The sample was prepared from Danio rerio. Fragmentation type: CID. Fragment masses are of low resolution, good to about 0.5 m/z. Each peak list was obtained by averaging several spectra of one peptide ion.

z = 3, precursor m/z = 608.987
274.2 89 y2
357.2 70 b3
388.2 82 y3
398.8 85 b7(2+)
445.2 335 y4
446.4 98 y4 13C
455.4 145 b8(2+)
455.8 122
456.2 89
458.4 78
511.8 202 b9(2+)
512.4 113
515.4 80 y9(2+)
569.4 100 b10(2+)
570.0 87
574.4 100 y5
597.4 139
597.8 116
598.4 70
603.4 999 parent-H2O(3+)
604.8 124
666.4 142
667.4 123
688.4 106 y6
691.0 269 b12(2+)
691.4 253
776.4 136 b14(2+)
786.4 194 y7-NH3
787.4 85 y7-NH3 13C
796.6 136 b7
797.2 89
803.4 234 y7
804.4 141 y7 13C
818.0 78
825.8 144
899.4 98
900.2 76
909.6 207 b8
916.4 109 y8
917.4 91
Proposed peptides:
#1 DLKPENVLLDNEGNVR	0.99
Backbone bonds with an ion: 9 of 15; Residues the ladder does not order: D1-K3, P4-V7, V15-R16